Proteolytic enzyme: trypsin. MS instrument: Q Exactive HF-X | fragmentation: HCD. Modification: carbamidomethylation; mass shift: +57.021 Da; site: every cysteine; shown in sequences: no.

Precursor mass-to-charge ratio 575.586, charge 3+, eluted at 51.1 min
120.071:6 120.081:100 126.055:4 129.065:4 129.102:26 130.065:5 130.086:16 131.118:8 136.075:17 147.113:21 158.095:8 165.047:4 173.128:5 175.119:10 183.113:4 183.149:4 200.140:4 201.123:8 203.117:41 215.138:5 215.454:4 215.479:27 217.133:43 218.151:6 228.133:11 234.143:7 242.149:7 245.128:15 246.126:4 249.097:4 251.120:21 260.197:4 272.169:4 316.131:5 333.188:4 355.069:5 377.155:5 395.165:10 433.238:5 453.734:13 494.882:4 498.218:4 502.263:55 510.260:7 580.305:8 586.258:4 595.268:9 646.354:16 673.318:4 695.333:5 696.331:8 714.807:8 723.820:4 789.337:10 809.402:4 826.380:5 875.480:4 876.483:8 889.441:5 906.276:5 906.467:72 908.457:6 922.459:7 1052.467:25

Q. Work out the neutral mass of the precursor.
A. 1723.736 Da, found by subtracting 1.00728 from the m/z and multiplying the difference by 3.

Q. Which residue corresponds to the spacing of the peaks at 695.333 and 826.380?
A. Measured gap 131.047 versus residue mass 131.040: a match to methionine (M).

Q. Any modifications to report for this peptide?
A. Negative.

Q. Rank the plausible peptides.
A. FMEQHPEMDFSQAK - 99%

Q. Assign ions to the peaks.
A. immonium F = 120.081 | y1-H2O = 129.102 | y1-NH3 = 130.086 | y1 = 147.113 | y2-H2O = 200.140 | y2-NH3 = 201.123 | y2 = 218.151 | a2 = 251.120 | b6-NH3(2+) = 377.155 | int(EQH) = 395.165 | y4 = 433.238 | y5 = 580.305 | y10-H2O(2+) = 586.258 | y10(2+) = 595.268 | y6 = 695.333 | y12-H2O(2+) = 714.807 | y12(2+) = 723.820 | y13(2+) = 789.337 | y7 = 826.380 | y9 = 1052.467

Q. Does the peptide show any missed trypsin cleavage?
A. The peptide contains none.

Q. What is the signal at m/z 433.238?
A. For m/z 433.238, the assignment is y4: the last 4 residues (SQAK), charge 1+.

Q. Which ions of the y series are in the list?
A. y1, y2, y4, y5, y6, y7, y9, y10, y12 and y13.

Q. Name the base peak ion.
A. At m/z 120.081 the ion is immonium F, which denotes the immonium ion of phenylalanine.